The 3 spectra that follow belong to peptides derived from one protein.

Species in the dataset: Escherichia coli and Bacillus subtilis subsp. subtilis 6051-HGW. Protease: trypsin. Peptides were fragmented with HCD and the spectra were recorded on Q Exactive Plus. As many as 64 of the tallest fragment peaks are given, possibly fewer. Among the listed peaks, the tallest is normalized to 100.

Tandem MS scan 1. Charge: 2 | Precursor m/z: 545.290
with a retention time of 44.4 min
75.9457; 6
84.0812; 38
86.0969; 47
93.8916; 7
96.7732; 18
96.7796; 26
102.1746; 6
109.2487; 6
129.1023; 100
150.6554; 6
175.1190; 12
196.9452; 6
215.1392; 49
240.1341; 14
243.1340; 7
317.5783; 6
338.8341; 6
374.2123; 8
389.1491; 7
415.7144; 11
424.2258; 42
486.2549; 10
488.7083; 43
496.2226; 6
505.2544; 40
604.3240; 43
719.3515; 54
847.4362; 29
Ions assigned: 175.1190 -> y1 +R | 374.2123 -> y3 +AQ | 505.2544 -> y4 +M | 604.3240 -> y5 +V | 719.3515 -> y6 +D | 847.4362 -> y7 +K | 424.2258 -> y7^2+ | 243.1340 -> b2 +LE | 486.2549 -> b4 +KD | 415.7144 -> y7-17^2+ | 215.1392 -> a2 | 84.0812 -> imm. K-17 | 86.0969 -> imm. L/I
Peptide: LEKDVMAQR
Posterior probability: 0.99

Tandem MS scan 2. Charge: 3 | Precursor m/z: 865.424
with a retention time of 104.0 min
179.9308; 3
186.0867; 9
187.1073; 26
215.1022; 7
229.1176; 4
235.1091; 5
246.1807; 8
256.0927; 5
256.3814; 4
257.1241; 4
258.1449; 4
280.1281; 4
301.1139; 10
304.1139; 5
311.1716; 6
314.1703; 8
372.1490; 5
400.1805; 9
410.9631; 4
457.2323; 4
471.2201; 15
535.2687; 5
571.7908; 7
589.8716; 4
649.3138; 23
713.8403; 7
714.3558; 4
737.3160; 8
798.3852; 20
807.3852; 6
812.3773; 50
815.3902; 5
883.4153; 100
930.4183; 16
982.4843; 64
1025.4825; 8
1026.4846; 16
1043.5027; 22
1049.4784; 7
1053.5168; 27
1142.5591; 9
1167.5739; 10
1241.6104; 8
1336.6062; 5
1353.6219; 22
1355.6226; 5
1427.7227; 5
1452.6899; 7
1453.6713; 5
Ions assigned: 246.1807 -> y2 +VK | 535.2687 -> y5 +SSD | 649.3138 -> y6 +N | 812.3773 -> y7 +Y | 883.4153 -> y8 +A | 982.4843 -> y9 +V | 1053.5168 -> y10 +A | 1167.5739 -> y11 +N | 1353.6219 -> y13 +DA | 1452.6899 -> y14 +V | 187.1073 -> b2 +SV | 258.1449 -> b3 +A | 815.3902 -> b8 | 930.4183 -> b9 +D | 1043.5027 -> b10 +L | 1142.5591 -> b11 +V | 1336.6062 -> y13-17 | 1025.4825 -> b10-18 | 1026.4846 -> b10-17 | 186.0867 -> int(AN) | 215.1022 -> int(VD) | 229.1176 -> int(DI) | 235.1091 -> int(AY) | 257.1241 -> int(ANA) | 301.1139 -> int(DAN) | 314.1703 -> int(VVD) | 372.1490 -> int(DANA) | 400.1805 -> int(VDAN) | 457.2323 -> int(DIDL)
Peptide: SVANSQDIDLVVDANAVAYNSSDVK
Posterior probability: 0.99

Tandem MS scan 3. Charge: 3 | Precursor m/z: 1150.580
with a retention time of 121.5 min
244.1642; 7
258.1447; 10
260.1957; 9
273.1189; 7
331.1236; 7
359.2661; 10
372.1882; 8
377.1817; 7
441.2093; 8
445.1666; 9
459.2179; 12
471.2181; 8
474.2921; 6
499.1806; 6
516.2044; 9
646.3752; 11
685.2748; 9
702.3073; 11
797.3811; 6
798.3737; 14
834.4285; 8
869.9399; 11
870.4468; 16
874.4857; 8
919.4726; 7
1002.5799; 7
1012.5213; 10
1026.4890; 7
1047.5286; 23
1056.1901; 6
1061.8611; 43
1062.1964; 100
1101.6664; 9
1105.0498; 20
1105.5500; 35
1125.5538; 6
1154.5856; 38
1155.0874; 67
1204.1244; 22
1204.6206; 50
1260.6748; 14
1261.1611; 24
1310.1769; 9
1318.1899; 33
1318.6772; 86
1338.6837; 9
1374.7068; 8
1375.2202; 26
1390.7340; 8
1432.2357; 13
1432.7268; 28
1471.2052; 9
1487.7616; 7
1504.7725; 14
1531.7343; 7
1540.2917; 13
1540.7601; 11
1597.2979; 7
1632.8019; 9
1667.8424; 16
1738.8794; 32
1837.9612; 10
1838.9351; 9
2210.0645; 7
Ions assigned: 260.1957 -> y2 +LK | 359.2661 -> y3 +V | 474.2921 -> y4 +D | 646.3752 -> y6 +TA | 874.4857 -> y8 +DI | 1002.5799 -> y9 +K | 1101.6664 -> y10 +V | 1390.7340 -> y13 +SSD | 1504.7725 -> y14 +N | 1667.8424 -> y15 +Y | 834.4285 -> y15^2+ | 1738.8794 -> y16 +A | 869.9399 -> y16^2+ | 1837.9612 -> y17 +V | 919.4726 -> y17^2+ | 1047.5286 -> y20^2+ +ANA | 1105.0498 -> y21^2+ +D | 1154.5856 -> y22^2+ +V | 1204.1244 -> y23^2+ +V | 1260.6748 -> y24^2+ +L | 1318.1899 -> y25^2+ +D | 1374.7068 -> y26^2+ +I | 1432.2357 -> y27^2+ +D | 258.1447 -> b3 +SVA | 372.1882 -> b4 +N | 459.2179 -> b5 +S | 702.3073 -> b7 +QD | 1487.7616 -> y14-17 | 441.2093 -> b5-18 | 685.2748 -> b7-17 | 797.3811 -> b8-18 | 798.3737 -> b8-17 | 1026.4890 -> b10-17 | 1125.5538 -> b11-17 | 273.1189 -> int(ANS) | 331.1236 -> int(SQD) | 445.1666 -> int(NSQD) | 870.4468 -> y16^2+ iso1 | 1105.5500 -> y21^2+ iso1 | 1155.0874 -> y22^2+ iso1 | 1204.6206 -> y23^2+ iso1 | 1375.2202 -> y26^2+ iso1 | 1432.7268 -> y27^2+ iso1
Peptide: SVANSQDIDLVVDANAVAYNSSDVKDITADVLK
Posterior probability: 0.99

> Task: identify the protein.
Chaperone protein Skp (skp, P0AEU9, Escherichia coli).

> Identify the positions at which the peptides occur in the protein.
LEKDVMAQR (83-91), SVANSQDIDLVVDANAVAYNSSDVK (126-150), SVANSQDIDLVVDANAVAYNSSDVKDITADVLK (126-158).

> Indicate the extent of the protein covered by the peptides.
The covered part amounts to 42 of 161 residues (26%).